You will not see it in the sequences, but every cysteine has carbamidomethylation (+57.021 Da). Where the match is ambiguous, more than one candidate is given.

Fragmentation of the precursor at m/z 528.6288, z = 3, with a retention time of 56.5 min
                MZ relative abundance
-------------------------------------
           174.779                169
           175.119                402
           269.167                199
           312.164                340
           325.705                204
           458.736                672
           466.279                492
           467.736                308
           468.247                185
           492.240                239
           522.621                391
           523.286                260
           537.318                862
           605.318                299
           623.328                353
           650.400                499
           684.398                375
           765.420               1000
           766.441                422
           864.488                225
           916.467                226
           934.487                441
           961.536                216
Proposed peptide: ESHRLPVDIAYKR
Confidence: confident
Lower-ranked matches: -
Formula: C70H114N22O20; Error: +4.2 ppm; Share of listed intensity explained: 86%; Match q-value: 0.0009; Source protein: Desmoplakin (DSP, P15924); Observed mass: 1582.865 Da; Order not shown by the fragments: E1-S2, H3-L5, Y11-K12
Annotated peaks:
765.420  y6
537.318  y4
458.736  b8-H2O++
650.400  y5
466.279  y3
934.487  b8
175.119  y1
522.621  parent-H2O+++
684.398  y11++
623.328  b5
312.164  b5++
467.736  b8++
605.318  b5-H2O
492.240  b4-H2O
916.467  b8-H2O
864.488  y7
961.536  y8
325.705  y5++

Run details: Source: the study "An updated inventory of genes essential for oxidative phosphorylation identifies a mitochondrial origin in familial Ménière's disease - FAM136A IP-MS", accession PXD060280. Derived from Homo sapiens. Protease: trypsin. Spectra from Orbitrap Exploris 480, fragmentation method HCD.